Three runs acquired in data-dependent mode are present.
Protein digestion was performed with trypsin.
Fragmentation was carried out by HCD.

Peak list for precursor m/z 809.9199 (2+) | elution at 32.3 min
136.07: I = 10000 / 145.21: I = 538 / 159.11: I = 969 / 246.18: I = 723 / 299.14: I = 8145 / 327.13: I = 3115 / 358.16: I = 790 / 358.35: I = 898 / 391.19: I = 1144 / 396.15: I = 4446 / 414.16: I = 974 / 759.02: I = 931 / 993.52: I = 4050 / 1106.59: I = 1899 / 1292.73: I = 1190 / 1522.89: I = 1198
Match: YYSVIYNLIDEVK (0.90)
Chemical formula: C77H115N15O23 | Calculated monoisotopic mass: 1617.8290 Da | Share of listed intensity explained: 86% | Cleavages seen: 5 of 12 | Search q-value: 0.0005 | Measured neutral mass: 1617.825 Da | Order not shown by the fragments: Y6-E11, V12-K13
Ion assignments:
imm. Y	136.07
a2+	299.14
b3-H2O+	396.15
y8+	993.52
b2+	327.13
y9+	1106.59
internal-IYN	391.19
b3+	414.16
internal-IDE	358.16
y2+	246.18